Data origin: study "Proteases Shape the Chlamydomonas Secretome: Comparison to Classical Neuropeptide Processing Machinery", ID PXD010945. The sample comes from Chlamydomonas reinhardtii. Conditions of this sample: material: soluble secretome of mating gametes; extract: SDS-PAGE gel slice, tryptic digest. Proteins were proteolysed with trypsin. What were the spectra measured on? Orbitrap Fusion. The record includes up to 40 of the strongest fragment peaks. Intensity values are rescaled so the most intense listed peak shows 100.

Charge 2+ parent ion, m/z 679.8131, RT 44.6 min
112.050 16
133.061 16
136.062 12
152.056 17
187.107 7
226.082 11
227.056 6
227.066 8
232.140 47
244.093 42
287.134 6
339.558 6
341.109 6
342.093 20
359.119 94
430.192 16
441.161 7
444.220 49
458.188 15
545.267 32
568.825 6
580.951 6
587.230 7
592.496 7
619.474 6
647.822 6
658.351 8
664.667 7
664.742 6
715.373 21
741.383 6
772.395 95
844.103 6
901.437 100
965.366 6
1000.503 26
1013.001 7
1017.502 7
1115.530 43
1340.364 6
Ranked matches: {"DQDVEGGLTPDGR": "99%"}
PTMs: none
Molecular formula: C54H87N17O24
Calculated monoisotopic mass: 1357.6110 Da
Stretches of unproven order: D1-Q2, P10-D11, G12-R13
Labelled peaks:
226.08: b2-H2O
227.07: b2-NH3
232.14: y2
244.09: b2
341.11: b3-H2O
342.09: b3-NH3
359.12: b3
430.19: a4
441.16: b4-NH3
444.22: y4
458.19: b4
545.27: y5
587.23: b5
658.35: y6
715.37: y7
772.40: y8
901.44: y9
1000.50: y10
1115.53: y11